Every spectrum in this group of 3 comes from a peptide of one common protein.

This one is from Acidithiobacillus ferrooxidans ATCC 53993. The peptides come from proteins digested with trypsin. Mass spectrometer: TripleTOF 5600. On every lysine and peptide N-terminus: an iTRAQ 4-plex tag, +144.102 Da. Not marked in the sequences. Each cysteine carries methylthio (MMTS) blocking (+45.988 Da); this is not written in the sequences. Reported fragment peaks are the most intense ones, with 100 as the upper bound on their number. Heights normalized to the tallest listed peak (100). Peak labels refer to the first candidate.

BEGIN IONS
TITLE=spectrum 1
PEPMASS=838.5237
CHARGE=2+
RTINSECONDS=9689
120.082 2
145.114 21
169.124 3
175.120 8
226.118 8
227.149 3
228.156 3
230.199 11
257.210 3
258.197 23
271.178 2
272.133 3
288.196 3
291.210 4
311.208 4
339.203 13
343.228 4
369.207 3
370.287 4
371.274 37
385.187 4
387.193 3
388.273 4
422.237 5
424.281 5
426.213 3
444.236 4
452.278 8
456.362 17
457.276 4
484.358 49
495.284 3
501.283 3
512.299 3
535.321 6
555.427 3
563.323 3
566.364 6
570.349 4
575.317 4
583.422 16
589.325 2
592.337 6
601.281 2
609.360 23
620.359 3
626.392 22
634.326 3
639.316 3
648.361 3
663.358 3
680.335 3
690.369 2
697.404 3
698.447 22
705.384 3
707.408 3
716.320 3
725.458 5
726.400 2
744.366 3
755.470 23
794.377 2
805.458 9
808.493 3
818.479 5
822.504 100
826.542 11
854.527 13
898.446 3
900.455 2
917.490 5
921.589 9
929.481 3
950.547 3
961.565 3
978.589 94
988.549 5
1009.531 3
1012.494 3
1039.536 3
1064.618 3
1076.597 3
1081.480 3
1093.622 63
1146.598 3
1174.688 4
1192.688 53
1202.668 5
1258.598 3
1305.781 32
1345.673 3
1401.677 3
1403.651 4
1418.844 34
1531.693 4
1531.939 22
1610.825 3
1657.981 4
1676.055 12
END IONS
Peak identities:
- y1, 175.120
- int(PGA), 226.118
- a1, 230.199
- b1, 258.197
- y2-NH3, 271.178
- y2, 288.196
- b2, 371.274
- int(PVPGA), 422.237
- a3, 456.362
- b3, 484.358
- int(PVPGAL), 535.321
- a4, 555.427
- b4, 583.422
- y6-NH3, 609.360
- y6, 626.392
- b5, 698.447
- y7, 725.458
- b6, 755.470
- y8, 822.504
- a7, 826.542
- b7, 854.527
- y9, 921.589
- y10-NH3, 961.565
- y10, 978.589
- y11-NH3, 1076.597
- y11, 1093.622
- y12-H2O, 1174.688
- y12, 1192.688
- y13, 1305.781
- y14, 1418.844
Putative peptide: ILLVDGVPVPGALLR
Chance of being right: 99%

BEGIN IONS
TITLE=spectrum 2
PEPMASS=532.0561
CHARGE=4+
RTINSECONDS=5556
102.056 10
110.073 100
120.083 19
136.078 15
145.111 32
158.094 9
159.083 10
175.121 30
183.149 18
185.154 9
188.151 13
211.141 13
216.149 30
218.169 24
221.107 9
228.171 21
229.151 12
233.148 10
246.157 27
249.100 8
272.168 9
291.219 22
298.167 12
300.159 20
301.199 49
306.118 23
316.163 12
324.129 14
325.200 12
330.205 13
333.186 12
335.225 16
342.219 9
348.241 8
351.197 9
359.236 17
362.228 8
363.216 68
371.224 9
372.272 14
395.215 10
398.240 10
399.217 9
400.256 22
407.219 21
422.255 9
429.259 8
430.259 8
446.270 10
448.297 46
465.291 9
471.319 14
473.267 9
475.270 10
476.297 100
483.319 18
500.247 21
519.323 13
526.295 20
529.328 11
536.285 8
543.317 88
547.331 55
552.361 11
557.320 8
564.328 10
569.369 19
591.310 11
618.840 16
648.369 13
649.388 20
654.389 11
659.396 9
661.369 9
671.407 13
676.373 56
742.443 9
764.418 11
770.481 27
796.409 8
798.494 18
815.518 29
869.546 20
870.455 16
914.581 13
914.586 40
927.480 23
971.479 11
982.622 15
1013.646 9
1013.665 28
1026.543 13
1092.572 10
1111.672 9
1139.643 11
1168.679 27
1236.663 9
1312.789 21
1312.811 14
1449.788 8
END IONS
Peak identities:
- imm E, 102.056
- imm H, 110.073
- imm F, 120.083
- y1-NH3, 158.094
- y1, 175.121
- a1, 188.151
- b1, 216.149
- y2, 246.157
- y5(2+), 272.168
- int(EHG-H2O), 306.118
- y3-NH3, 316.163
- int(EHG), 324.129
- y3, 333.186
- a2, 335.225
- b2, 363.216
- int(VK), 372.272
- b6(2+), 407.219
- y4, 446.270
- a3, 448.297
- b3, 476.297
- b8(2+), 500.247
- y5-NH3, 526.295
- b4-H2O, 529.328
- y5, 543.317
- b4, 547.331
- b5, 676.373
- y6-NH3, 798.494
- y6, 815.518
- b7, 870.455
- y7, 914.586
- y8, 1013.665
- y11, 1312.811
Putative peptide: AFLAEHGEIVVKPLSAR
Chance of being right: 99%

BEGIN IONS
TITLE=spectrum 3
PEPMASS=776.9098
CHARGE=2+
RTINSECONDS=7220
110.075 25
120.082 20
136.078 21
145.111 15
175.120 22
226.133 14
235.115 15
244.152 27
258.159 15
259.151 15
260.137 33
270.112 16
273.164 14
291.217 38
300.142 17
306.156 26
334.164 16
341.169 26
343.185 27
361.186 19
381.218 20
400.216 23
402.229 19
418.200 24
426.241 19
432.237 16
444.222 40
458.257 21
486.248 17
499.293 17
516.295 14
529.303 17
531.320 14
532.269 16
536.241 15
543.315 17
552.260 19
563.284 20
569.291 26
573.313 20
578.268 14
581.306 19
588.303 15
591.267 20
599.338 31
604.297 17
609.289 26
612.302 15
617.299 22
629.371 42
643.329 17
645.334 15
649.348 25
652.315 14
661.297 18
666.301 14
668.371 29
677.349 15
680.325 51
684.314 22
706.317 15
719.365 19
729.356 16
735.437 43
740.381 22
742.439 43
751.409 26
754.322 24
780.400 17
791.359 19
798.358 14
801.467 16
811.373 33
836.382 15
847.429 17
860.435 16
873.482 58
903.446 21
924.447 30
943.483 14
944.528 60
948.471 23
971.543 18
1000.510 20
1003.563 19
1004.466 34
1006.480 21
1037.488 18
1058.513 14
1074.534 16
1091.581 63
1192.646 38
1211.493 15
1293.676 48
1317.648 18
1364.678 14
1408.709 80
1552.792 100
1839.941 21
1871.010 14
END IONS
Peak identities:
- imm F, 120.082
- y1, 175.120
- b1, 260.137
- b2, 361.186
- b3-H2O, 444.222
- y5, 516.295
- y11-NH3(2+), 588.303
- b4, 609.289
- y6, 629.371
- b5, 680.325
- y7, 742.439
- b6, 811.373
- y8, 873.482
- b7, 924.447
- y9, 944.528
- y10, 1091.581
- y11, 1192.646
- y12, 1293.676
Putative peptide: DTTFAMLLAAQAR
Chance of being right: 99%

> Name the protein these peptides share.
Glutathione synthetase (gshB, A0A2W1KGZ5).

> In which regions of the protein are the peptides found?
DTTFAMLLAAQAR (21-33), AFLAEHGEIVVKPLSAR (148-164), ILLVDGVPVPGALLR (210-224).

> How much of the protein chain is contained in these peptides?
45 of its 312 residues (14%).